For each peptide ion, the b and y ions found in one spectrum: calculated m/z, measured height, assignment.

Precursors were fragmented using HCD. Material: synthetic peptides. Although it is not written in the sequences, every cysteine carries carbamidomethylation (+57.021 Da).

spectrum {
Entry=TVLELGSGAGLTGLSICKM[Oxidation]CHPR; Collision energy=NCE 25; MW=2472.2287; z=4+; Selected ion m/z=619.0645
175.119  0.03 y1
201.123  0.91 b2
272.172  0.05 y2
314.207  0.18 b3
443.250  0.24 b4
492.569  0.13 y12+++
502.715  0.04 y7++
530.263  0.07 y13+++
549.271  0.12 y14+++
556.334  0.09 b5
559.257  0.04 y8++
572.950  0.06 y15+++
591.957  0.21 y16+++
602.773  0.20 y9++
613.356  0.05 b6
620.967  0.15 y17+++
639.975  0.48 y18+++
659.315  0.09 y10++
677.669  0.73 y19+++
687.826  0.61 y11++
720.683  0.14 y20+++
734.695  0.04 b21+++
738.349  1.00 y12++
757.409  0.05 b8
758.378  0.61 y21+++
791.401  0.05 y22+++
794.891  0.22 y13++
823.402  0.88 y14++
828.446  0.04 b9
858.921  0.17 y15++
885.468  0.14 b10
887.431  0.44 y16++
930.948  0.19 y17++
959.458  0.63 y18++
1016.000  0.52 y19++
1080.522  0.04 y20++
}

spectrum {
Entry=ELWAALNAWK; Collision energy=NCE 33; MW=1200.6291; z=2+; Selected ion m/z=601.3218
147.113  0.11 y1
243.134  0.19 b2
333.192  0.28 y2
404.229  0.15 y3
429.213  0.08 b3
480.259  0.04 y8++
500.250  0.07 b4
518.272  0.27 y4
571.287  0.02 b5
631.356  0.40 y5
684.372  0.01 b6
702.393  0.85 y6
773.430  1.00 y7
869.452  0.01 b8
959.510  0.54 y8
1072.594  0.01 y9
}

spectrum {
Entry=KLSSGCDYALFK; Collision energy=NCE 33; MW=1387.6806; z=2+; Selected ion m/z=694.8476
147.113  1.00 y1
242.186  0.32 b2
294.181  0.96 y2
329.218  0.15 b3
407.265  0.27 y3
478.302  0.20 y4
630.800  0.10 y11++
748.329  0.27 b7
756.393  0.10 y6
911.393  0.11 b8
916.423  0.12 y7
973.445  0.20 y8
982.430  0.41 b9
1060.477  0.23 y9
1095.514  0.39 b10
1147.509  0.82 y10
1242.582  0.19 b11
1260.593  0.34 y11
}

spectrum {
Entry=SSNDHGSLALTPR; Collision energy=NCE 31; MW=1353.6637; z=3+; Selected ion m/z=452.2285
136.589  0.01 y2++
175.071  0.14 b2
175.119  0.21 y1
187.113  0.05 y3++
243.655  0.04 y4++
272.172  0.50 y2
343.130  0.02 b7++
373.219  0.82 y3
399.672  0.02 b8++
476.272  0.27 y9++
486.303  1.00 y4
533.786  0.10 y10++
541.200  0.05 b5
557.341  0.70 y5
590.807  0.30 y11++
598.222  0.08 b6
634.323  0.32 y12++
670.425  0.09 y6
685.254  0.33 b7
757.457  0.06 y7
798.338  0.24 b8
814.478  0.26 y8
869.375  0.28 b9
951.537  0.02 y9
982.459  0.03 b10
}

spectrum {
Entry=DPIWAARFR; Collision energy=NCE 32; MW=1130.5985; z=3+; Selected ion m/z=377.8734
175.119  0.20 y1
213.087  0.09 b2
275.166  0.07 y4++
310.685  0.33 y5++
322.187  0.07 y2
403.725  1.00 y6++
460.267  0.69 y7++
508.793  0.11 y8++
549.326  0.04 y4
620.363  0.11 y5
806.442  0.05 y6
}